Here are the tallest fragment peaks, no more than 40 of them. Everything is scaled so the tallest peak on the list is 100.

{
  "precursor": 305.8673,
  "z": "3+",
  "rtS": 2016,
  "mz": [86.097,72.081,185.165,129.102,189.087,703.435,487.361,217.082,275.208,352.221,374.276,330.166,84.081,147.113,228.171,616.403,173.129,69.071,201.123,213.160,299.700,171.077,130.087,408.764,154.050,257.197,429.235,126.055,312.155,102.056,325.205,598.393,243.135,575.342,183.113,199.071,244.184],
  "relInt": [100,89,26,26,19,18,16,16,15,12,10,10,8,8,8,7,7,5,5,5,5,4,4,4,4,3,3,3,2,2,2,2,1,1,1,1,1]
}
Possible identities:
* VISEIVKK: 99%
Calculated monoisotopic mass: 914.5801 Da
Intensity explained: 96%
From protein: YqeY family protein (PBR_2748, D8DZ35)
Protein's organism: Segatella baroniae
Neutral mass: 914.580 Da
Order taken from the database: none
Ions assigned: immonium L/I (86.097) | immonium V (72.081) | a2 (185.165) | y1-H2O (129.102) | internal-SE-CO (189.087) | y6 (703.435) | y4 (487.361) | internal-SE (217.082) | y2 (275.208) | y6(2+) (352.221) | y3 (374.276) | internal-ISE (330.166) | immonium K-NH3 (84.081) | y1 (147.113) | internal-VK (228.171) | y5 (616.403) | internal-IS-CO (173.129) | internal-IS (201.123) | b2 (213.160) | y5-H2O(2+) (299.700) | y1-NH3 (130.087) | y7(2+) (408.764) | y2-H2O (257.197) | b4 (429.235) | internal-ISE-H2O (312.155) | immonium E (102.056) | y5-H2O (598.393) | internal-EI (243.135) | internal-IS-H2O (183.113) | internal-SE-H2O (199.071) | y4(2+) (244.184)

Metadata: Organism(s): Segatella baroniae B14. Sample conditions: strain: B14; material: cells; medium: M2-B. The peptides come from proteins digested with trypsin. Acquired on Q Exactive HF with HCD.